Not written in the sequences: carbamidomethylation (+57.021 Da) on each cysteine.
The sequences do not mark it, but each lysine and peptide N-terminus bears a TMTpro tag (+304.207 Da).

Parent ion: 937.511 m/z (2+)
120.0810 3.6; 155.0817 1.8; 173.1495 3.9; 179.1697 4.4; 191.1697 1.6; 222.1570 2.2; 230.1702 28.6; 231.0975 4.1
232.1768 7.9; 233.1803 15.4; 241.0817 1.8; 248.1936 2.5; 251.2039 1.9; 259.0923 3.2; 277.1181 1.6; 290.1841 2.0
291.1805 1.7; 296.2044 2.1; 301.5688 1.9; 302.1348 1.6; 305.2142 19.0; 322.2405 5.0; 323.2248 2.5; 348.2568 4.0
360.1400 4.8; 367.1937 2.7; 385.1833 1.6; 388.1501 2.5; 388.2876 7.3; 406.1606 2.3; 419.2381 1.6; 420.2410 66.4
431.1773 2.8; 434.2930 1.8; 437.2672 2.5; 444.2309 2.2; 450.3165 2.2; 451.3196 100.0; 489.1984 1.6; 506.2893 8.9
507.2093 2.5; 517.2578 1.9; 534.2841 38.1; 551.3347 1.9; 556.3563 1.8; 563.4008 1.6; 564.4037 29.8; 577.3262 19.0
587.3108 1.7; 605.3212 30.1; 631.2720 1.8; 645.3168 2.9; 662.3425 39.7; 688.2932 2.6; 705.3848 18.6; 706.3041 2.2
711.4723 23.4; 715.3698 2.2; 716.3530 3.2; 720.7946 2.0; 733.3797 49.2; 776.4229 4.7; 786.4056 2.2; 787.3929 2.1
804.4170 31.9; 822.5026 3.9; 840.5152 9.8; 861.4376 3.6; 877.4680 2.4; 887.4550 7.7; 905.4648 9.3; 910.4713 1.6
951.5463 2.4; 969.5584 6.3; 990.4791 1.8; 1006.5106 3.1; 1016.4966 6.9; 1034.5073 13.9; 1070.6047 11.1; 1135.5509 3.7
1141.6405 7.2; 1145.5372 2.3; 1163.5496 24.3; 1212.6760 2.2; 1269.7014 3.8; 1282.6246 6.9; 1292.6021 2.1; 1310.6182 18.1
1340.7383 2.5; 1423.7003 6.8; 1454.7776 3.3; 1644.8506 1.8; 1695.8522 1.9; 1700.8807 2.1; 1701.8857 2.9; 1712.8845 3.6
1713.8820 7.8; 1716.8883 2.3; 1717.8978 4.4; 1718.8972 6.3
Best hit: DNAGAATEEFIK
Posterior probability: 99%
Chemical formula: C70[13C]14H134N16[15N]4O27
Calculated monoisotopic mass: 1873.0078 Da
Explained intensity: 81%
Bond coverage: 11 of 11
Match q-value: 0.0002
Residues whose order the peaks leave open: none
Peak labels:
- 120.0810: imm F
- 231.0975: internal TE
- 241.0817: internal EE-H2O
- 259.0923: internal EE
- 277.1181: internal EF
- 302.1348: internal ATE
- 305.2142: tag ion
- 360.1400: internal TEE
- 388.1501: internal EEF-H2O
- 406.1606: internal EEF
- 420.2410: b1
- 431.1773: internal ATEE
- 434.2930: y1-NH3
- 451.3196: y1
- 506.2893: a2
- 507.2093: internal TEEF
- 517.2578: b2-NH3
- 534.2841: b2
- 564.4037: y2
- 577.3262: a3
- 587.3108: b3-H2O
- 605.3212: b3
- 645.3168: b4-NH3
- 662.3425: b4
- 705.3848: a5
- 711.4723: y3
- 715.3698: b5-H2O
- 716.3530: b5-NH3
- 733.3797: b5
- 776.4229: a6
- 786.4056: b6-H2O
- 787.3929: b6-NH3
- 804.4170: b6
- 822.5026: y4-H2O
- 840.5152: y4
- 877.4680: a7
- 887.4550: b7-H2O
- 905.4648: b7
- 951.5463: y5-H2O
- 969.5584: y5
- 1006.5106: a8
- 1016.4966: b8-H2O
- 1034.5073: b8
- 1070.6047: y6
- 1135.5509: a9
- 1141.6405: y7
- 1145.5372: b9-H2O
- 1163.5496: b9
- 1212.6760: y8
- 1269.7014: y9
- 1282.6246: a10
- 1292.6021: b10-H2O
- 1310.6182: b10
- 1340.7383: y10
- 1423.7003: b11
- 1454.7776: y11

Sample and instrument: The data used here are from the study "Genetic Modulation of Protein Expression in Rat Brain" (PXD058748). The sample was obtained from Rattus norvegicus. enzyme=trypsin. Instrument: Orbitrap Fusion, HCD.